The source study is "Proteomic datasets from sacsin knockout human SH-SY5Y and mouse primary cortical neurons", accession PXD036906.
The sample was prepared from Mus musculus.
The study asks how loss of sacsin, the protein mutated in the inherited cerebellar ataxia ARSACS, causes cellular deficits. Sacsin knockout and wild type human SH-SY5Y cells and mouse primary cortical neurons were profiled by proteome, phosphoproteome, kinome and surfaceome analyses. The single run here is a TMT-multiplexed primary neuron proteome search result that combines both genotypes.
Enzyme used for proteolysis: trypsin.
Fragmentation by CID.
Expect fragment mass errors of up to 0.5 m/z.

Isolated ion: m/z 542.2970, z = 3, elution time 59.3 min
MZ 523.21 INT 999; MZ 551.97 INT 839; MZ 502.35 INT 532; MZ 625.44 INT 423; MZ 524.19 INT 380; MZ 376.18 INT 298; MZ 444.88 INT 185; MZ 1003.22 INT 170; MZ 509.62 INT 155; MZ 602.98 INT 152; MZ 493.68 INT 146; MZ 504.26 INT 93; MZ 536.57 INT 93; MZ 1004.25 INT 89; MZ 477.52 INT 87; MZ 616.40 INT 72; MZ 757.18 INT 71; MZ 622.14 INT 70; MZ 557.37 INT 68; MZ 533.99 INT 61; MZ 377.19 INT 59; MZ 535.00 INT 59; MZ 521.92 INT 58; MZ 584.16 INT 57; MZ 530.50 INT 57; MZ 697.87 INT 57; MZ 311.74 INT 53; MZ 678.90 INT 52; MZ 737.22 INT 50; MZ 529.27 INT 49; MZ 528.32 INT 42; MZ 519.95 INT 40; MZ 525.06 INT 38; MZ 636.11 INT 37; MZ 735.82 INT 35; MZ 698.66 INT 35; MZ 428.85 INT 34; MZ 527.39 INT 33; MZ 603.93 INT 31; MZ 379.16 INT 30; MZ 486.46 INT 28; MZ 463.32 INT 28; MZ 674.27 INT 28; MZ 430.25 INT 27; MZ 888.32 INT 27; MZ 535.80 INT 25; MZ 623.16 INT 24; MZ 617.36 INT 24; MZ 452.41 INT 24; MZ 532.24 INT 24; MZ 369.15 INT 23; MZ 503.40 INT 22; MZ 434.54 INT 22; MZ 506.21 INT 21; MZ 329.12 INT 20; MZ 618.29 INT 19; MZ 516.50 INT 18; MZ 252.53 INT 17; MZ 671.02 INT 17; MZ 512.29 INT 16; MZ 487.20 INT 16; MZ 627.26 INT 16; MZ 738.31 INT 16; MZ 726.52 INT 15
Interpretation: [TMT6plex]-VAQDNMDVFK[TMT6plex]
Match confidence: near certain, 99%
Other possibilities: none found
Monoisotopic mass: 1623.8696 Da
Cleavages seen: 6 of 9
Observed mass: 1623.869 Da
Residues the ladder does not order: V1-Q3, D4-N5
Peak labels: y2 = 523.21 | b8++ = 551.97 | b7++ = 502.35 | b9++ = 625.44 | y2 13C = 524.19 | y1 = 376.18 | b6++ = 444.88 | b7 = 1003.22 | b7-H2O++ or b7-NH3++ = 493.68 | b7 13C = 1004.25 | b5 = 757.18 | y3 = 622.14 | y1 13C = 377.19 | y4 = 737.22 | b3 = 528.32 | b5++ = 379.16 | b6 = 888.32 | y3 13C = 623.16 | y5++ = 434.54 | y4 13C = 738.31